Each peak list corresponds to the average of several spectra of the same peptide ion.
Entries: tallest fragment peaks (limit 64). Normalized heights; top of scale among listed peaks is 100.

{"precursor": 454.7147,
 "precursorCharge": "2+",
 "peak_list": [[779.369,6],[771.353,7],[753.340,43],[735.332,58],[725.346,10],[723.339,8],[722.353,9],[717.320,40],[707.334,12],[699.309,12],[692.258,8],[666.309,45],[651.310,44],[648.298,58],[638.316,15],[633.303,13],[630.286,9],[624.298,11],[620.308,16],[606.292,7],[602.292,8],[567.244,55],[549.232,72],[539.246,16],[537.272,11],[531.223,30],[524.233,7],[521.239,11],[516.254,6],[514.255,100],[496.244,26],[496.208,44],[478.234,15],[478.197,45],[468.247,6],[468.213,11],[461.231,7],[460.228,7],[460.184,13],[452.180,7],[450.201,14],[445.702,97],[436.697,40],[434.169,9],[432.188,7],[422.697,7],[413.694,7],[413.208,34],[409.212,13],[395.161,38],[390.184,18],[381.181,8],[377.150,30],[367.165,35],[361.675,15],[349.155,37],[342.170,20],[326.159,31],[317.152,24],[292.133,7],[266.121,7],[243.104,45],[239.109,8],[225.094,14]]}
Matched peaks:
y2 +SH	243.104
y3 +V	342.170
y4 +A	413.208
y5 +T	514.255
y6 +H	651.310
y6^2	326.159
y7 +A	722.353
y7^2	361.675
y8 +G	779.369
y8^2	390.184
b4	395.161
b5 +T	496.208
b6 +A	567.244
b7 +V	666.309
b8 +S	753.340
y2-H2O	225.094
y5-H2O	496.244
y6-H2O	633.303
y6-H2O^2	317.152
y8-H2O^2	381.181
b4-H2O	377.150
b5-H2O	478.197
b6-H2O	549.232
b7-H2O	648.298
b8-H2O	735.332
a4	367.165
a5	468.213
a6	539.246
a7	638.316
a8	725.346
prec-H2O^2	445.702
int HT	239.109
int GAH	266.121
int HTAV	409.212
ID: EGAHTAVSH
Probability correct: 0.99
From protein: Probable UDP-arabinopyranose mutase 1 (UPTG, P80607)
Protein's organism: Zea mays
Order not shown by the fragments: none

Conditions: The biological source of the sample is Zea mays. Fragmentation technique: CID.